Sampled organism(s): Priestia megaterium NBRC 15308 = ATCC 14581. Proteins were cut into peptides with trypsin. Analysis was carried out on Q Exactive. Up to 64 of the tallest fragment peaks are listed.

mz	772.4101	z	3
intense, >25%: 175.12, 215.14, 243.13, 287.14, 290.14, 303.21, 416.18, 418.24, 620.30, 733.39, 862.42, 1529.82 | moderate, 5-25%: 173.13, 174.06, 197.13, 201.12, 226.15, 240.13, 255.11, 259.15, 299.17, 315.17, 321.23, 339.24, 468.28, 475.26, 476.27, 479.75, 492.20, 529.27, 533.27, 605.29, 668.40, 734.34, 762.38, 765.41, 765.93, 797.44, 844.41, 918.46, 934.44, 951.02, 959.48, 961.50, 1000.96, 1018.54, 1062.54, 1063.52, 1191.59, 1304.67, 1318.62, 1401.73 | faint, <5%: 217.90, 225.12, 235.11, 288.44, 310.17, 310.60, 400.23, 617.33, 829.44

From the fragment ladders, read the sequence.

The 3+ precursor at m/z 772.4101 corresponds to a neutral mass of 2314.208 Da.

Reading from the C-terminal end, the y series starts at water plus a proton (19.018):
y2 303.21: +284.19 = a mass that would fit K + R
y3 418.24: +115.03 = D
y4 533.27: +115.03 = D
y5 620.30: +87.03 = S
y6 733.39: +113.09 = L/I
y7 862.42: +129.03 = E
y8 961.50: +99.08 = V
y9 1062.54: +101.04 = T
y10 1191.59: +129.05 = E
y11 1304.67: +113.08 = L/I
y13 1529.82: +225.15 = a mass that would fit K + P
From the last y ion to the whole peptide (MH+): 785.40 = residues left unassigned

b series, read from the N-terminus, starting from a proton (1.007):
b1 174.06: +173.05 = M with the terminal +42.01
b2 287.14: +113.08 = L/I
b3 416.18: +129.04 = E
b4 529.27: +113.09 = L/I

Across the two ladders, b 529.27 to the complement of y 1529.82: 257.13 = a mass that would fit A + W, or E + K, or R + T

Result: [Acetyl]-MLEL<gap 257.13><gap 225.15>LETVELSDD<gap 284.19>, incomplete where a mass is shown. Mass does not tell L from I, so L stands for either.

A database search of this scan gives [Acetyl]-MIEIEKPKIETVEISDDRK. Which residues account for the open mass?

- EK: calculated 257.138, observed 257.13
- PK: calculated 225.148, observed 225.15
- RK: calculated 284.196, observed 284.19
Calculated mass 2314.209 Da; observed 2314.208 Da.

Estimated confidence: 99%
Annotation: 243.13 = int IE; 418.24 = y(3); 287.14 = b(2); 416.18 = b(3); 862.42 = y(7); 303.21 = y(2); 215.14 = int IE-CO; 733.39 = y(6); 620.30 = y(5); 1529.82 = y(13); 226.15 = int KP; 1062.54 = y(9); 1191.59 = y(10); 1304.67 = y(11); 765.41 = y(13)++; 961.50 = y(8); 201.12 = int TV; 844.41 = y(7)-H2O; 339.24 = int PKI; 529.27 = b(4); 174.06 = b(1); 173.13 = int TV-CO; 468.28 = int IEKP; 668.40 = int PKIETV; 533.27 = y(4); 259.15 = a(2); 400.23 = y(3)-H2O; 225.12 = int IE-H2O